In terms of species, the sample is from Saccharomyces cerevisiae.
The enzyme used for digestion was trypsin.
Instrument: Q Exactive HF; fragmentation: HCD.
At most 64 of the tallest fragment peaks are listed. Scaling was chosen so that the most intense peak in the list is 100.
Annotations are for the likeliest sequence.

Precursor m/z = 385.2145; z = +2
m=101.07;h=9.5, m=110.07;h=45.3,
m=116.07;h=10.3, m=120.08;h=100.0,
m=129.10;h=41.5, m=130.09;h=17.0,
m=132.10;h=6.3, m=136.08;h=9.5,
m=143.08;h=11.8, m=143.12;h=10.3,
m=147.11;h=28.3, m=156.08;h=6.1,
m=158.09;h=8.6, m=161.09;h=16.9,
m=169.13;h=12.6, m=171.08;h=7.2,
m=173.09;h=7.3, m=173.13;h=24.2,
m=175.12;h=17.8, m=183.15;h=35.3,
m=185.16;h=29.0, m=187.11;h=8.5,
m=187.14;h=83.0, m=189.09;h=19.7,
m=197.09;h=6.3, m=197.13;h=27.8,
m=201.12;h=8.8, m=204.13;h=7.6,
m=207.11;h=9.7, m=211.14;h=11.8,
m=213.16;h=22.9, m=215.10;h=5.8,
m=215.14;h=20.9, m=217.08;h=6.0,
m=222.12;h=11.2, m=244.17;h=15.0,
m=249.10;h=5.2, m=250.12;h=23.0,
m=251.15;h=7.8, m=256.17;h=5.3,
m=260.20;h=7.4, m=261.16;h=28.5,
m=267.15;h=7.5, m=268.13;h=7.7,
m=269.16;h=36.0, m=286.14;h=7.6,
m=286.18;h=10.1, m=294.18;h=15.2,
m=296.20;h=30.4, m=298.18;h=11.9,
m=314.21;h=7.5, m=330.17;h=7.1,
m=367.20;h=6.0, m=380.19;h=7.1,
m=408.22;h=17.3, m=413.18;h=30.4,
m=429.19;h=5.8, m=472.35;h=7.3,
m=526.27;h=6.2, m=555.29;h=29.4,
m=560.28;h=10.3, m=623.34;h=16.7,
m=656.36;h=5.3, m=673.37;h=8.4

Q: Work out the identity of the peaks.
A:
120.08,imm F
129.10,y1-H2O
130.09,y1-NH3
147.11,y1
187.11,y2-NH3
187.14,a2
197.13,b2-H2O
204.13,y2
215.14,b2
261.16,y3
408.22,y4
555.29,y5

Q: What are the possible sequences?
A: TLFFGGK (prob. 0.99)